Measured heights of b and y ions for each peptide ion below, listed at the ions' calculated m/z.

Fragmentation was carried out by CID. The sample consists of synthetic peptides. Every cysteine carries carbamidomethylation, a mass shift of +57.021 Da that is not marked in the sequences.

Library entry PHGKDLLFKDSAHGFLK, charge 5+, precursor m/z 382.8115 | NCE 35
130.602 <0.04>(y2++) 147.113 <0.04>(y1) 201.120 <0.04>(y5+++) 210.621 <0.04>(b4++) 216.787 <0.03>(b6+++)
232.647 <0.03>(y4++) 235.119 <0.09>(b2) 260.197 <0.05>(y2) 268.135 <0.08>(b5++) 292.140 <0.04>(b3)
301.176 <0.14>(y5++) 324.677 <0.04>(b6++) 334.850 <0.03>(y9+++) 336.695 <0.05>(y6++) 346.203 <0.04>(b9+++)
407.265 <0.05>(y3) 413.556 <0.03>(b11+++) 420.235 <0.43>(b4) 421.568 <0.24>(y11+++) 437.725 <0.30>(y8++)
454.753 <1.00>(b8++) 459.263 <0.33>(y12+++) 464.287 <0.18>(y4) 482.921 <0.06>(b13+++) 497.605 <0.20>(y13+++)
501.772 <0.21>(y9++) 518.801 <0.07>(b9++) 535.262 <0.03>(b5) 540.303 <0.01>(y14+++) 550.951 <0.18>(b15+++)
559.310 <0.03>(y15+++) 575.306 <0.08>(y10++) 576.314 <0.08>(b10++) 601.346 <0.04>(y5) 631.848 <0.04>(y11++)
648.346 <0.02>(b6) 672.383 <0.01>(y6) 874.442 <0.01>(y8)

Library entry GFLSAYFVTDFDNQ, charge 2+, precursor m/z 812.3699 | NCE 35
318.181 <0.03>(b3) 376.146 <0.04>(y3) 405.213 <0.06>(b4) 476.250 <0.06>(b5) 523.215 <0.05>(y4)
638.242 <0.13>(y5) 639.314 <0.34>(b6) 739.289 <1.00>(y6) 786.382 <0.36>(b7) 838.358 <0.30>(y7)
885.451 <0.65>(b8) 985.426 <0.52>(y8) 986.498 <0.39>(b9) 1101.525 <0.10>(b10) 1148.490 <0.12>(y9)
1219.527 <0.08>(y10) 1248.594 <0.06>(b11) 1306.559 <0.07>(y11) 1363.620 <0.05>(b12) 1477.663 <0.08>(b13)

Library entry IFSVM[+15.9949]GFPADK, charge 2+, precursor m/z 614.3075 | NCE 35
261.160 <0.17>(b2) 262.140 <0.04>(y2) 333.177 <0.02>(y3) 348.192 <0.06>(b3) 391.181 <0.05>(y7++)
430.230 <0.64>(y4) 440.715 <0.03>(y8++) 447.260 <0.03>(b4) 484.231 <0.16>(y9++) 557.766 <0.17>(y10++)
577.298 <0.08>(y5) 594.296 <0.10>(b5) 634.320 <0.30>(y6) 651.317 <0.03>(b6) 781.355 <0.46>(y7)
798.385 <0.21>(b7) 880.423 <0.14>(y8) 895.438 <0.02>(b8) 966.475 <0.04>(b9) 967.455 <1.00>(y9)
1081.502 <0.06>(b10) 1114.524 <0.04>(y10)

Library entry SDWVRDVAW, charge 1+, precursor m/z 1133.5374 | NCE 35
389.146 <0.01>(b3) 644.315 <0.03>(b5) 646.331 <0.02>(y5) 745.399 <0.06>(y6) 759.342 <0.08>(b6)
858.410 <0.03>(b7) 929.448 <0.08>(b8) 931.478 <1.00>(y7)

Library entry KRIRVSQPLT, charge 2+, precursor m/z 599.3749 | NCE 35
233.150 <0.02>(y2) 285.203 <0.05>(b2) 330.202 <0.08>(y3) 370.748 <0.03>(b6++) 434.777 <0.20>(b7++)
457.277 <0.14>(y8++) 458.261 <0.03>(y4) 483.304 <0.22>(b8++) 535.327 <0.20>(y9++) 539.846 <1.00>(b9++)
545.293 <0.02>(y5) 554.389 <0.05>(b4) 868.548 <0.03>(b7) 913.547 <0.12>(y8) 965.600 <0.19>(b8)
1078.684 <0.07>(b9)

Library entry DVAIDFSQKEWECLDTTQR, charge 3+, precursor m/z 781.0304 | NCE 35
286.140 <0.13>(b3) 303.178 <0.08>(y2) 367.196 <0.02>(y6++) 399.224 <0.14>(b4) 404.225 <0.14>(y3)
447.211 <0.11>(y7++) 502.756 <0.06>(b9++) 505.273 <0.37>(y4) 511.732 <0.03>(y8++) 514.251 <0.06>(b5)
567.277 <0.06>(b10++) 604.772 <0.17>(y9++) 620.300 <0.75>(y5) 660.317 <0.25>(b11++) 661.319 <0.19>(b6)
669.293 <0.07>(y10++) 724.838 <0.40>(b12++) 733.384 <0.46>(y6) 748.351 <0.30>(b7) 797.370 <0.06>(y12++)
804.854 <0.44>(b13++) 840.886 <0.23>(y13++) 861.396 <0.42>(b14++) 876.410 <0.10>(b8) 893.415 <0.42>(y7)
914.420 <0.23>(y14++) 918.909 <0.40>(b15++) 969.433 <0.47>(b16++) 971.934 <1.00>(y15++) 1004.505 <0.10>(b9)
1019.957 <0.10>(b17++) 1022.457 <0.28>(y8) 1028.476 <0.36>(y16++) 1063.994 <0.70>(y17++) 1083.986 <0.12>(b18++)
1113.528 <0.01>(y18++) 1133.547 <0.25>(b10) 1208.536 <0.07>(y9) 1319.627 <0.10>(b11) 1448.669 <0.06>(b12)